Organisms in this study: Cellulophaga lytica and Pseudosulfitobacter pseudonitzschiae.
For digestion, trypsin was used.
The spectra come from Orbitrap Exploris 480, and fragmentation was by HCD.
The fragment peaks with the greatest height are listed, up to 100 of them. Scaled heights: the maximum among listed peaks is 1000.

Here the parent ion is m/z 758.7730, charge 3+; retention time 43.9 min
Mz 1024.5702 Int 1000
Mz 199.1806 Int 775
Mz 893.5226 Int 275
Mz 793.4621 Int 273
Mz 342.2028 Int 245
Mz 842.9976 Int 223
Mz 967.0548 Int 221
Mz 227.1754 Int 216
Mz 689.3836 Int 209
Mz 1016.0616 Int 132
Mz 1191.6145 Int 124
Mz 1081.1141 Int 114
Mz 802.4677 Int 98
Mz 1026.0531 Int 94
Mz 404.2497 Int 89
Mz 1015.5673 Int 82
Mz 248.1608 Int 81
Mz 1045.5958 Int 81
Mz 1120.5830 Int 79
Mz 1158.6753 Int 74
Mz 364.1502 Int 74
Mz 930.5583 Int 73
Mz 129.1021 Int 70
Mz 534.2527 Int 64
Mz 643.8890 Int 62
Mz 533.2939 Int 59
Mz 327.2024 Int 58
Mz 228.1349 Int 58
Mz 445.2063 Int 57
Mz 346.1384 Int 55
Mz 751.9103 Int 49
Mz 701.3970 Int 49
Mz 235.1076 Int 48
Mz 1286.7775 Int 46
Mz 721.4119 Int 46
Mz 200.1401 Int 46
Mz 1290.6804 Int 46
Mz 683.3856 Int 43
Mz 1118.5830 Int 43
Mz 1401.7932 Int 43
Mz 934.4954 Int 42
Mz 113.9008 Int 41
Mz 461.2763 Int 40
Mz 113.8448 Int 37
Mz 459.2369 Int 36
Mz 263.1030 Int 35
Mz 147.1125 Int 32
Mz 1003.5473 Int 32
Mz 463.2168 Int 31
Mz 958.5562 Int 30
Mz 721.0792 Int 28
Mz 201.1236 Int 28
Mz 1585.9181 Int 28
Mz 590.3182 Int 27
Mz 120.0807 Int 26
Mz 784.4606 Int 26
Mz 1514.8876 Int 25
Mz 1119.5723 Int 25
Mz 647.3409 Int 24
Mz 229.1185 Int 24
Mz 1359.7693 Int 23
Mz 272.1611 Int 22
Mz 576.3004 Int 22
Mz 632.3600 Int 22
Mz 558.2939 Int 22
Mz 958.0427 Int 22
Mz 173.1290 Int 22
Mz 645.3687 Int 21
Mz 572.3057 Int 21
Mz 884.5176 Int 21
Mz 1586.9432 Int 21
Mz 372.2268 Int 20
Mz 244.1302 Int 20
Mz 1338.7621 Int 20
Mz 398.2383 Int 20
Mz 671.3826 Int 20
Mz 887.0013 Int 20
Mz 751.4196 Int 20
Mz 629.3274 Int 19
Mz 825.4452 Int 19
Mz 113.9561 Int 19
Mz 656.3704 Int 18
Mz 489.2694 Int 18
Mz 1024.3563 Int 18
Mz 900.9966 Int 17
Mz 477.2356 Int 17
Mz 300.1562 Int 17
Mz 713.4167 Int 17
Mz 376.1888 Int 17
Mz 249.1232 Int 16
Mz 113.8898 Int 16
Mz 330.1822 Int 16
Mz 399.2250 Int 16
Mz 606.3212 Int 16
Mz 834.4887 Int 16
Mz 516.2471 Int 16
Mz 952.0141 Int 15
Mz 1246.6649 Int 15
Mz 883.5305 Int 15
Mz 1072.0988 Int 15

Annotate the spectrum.
147.1125: y1 +K
248.1608: y2 +T
404.2497: y4 +GV
533.2939: y5 +E
632.3600: y6 +V
802.4677: y8 +IG
930.5583: y9 +K
1045.5958: y10 +D
1158.6753: y11 +L
1286.7775: y12 +K
643.8890: y12(2+)
1401.7932: y13 +D
701.3970: y13(2+)
1514.8876: y14 +L
842.9976: y16(2+) +VA
893.5226: y17(2+) +T
967.0548: y18(2+) +F
1024.5702: y19(2+) +D
683.3856: y19(3+)
1081.1141: y20(2+) +I
721.0792: y20(3+)
227.1754: b2 +LI
342.2028: b3 +D
489.2694: b4 +F
590.3182: b5 +T
689.3836: b6 +V
1585.9181: b14
793.4621: b14(2+)
129.1021: y1-H2O
784.4606: y8-H2O
834.4887: y16-NH3(2+)
884.5176: y17-H2O(2+)
958.0427: y18-H2O(2+)
1015.5673: y19-H2O(2+)
1016.0616: y19-NH3(2+)
1072.0988: y20-H2O(2+)
572.3057: b5-H2O
671.3826: b6-H2O
199.1806: a2
461.2763: a4
173.1290: int. TV-CO
201.1236: int. TV
229.1185: int. ID
235.1076: int. DF-CO
244.1302: int. DK
249.1232: int. FT
263.1030: int. DF
272.1611: int. TVA
300.1562: int. ALD
346.1384: int. DFT-H2O
364.1502: int. DFT
376.1888: int. IDF
399.2250: int. VALD
463.2168: int. DFTV
477.2356: int. IDFT
120.0807: Imm-F
721.4119: y20(3+) isotope

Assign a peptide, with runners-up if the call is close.
LIDFTVALDKLDKIGVEGVTK - secure, 99%
Likely co-fragmented peptide: NLVAWTNIFSPQK, charge 2, m/z 759.41; its peaks: b2 228.1349, b3 327.2024, y3 372.2268, b4 398.2383, y5 606.3212, y8 934.4954, y9 1120.5830, y10 1191.6145, y11 1290.6804